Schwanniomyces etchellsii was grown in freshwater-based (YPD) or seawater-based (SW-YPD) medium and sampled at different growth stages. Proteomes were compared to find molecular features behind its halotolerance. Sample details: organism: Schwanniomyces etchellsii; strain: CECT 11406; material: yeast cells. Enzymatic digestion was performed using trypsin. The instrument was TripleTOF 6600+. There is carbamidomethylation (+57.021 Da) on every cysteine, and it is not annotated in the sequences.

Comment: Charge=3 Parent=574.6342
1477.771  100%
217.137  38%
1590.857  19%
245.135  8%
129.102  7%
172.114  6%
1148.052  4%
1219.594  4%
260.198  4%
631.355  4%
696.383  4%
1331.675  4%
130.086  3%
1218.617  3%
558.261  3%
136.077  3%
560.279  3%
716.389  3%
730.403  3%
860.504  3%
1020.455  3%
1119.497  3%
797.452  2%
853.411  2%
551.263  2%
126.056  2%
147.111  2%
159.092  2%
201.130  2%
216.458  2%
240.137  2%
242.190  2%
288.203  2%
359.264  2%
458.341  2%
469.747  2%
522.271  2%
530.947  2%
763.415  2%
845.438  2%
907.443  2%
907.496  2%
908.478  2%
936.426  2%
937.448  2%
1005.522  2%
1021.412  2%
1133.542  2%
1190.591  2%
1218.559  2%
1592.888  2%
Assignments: y(1)+ 147.111; y(2)+ 260.198; y(3)+ 359.264; y(4)+ 458.341; y(10)++ 631.355; y(12)+ 1477.771; y(13)+ 1590.857; b(2)+ 245.135; y(1)-H2O+ 129.102; y(1)-NH3+ 130.086; y(2)-H2O+ 242.190; a(2)+ 217.137
Top candidate: MISEQQFREDVVLK (near certain)
Mods: none; Formula: C75H124N20O24S; Monoisotopic mass: 1720.8818 Da; Matched intensity: 68%; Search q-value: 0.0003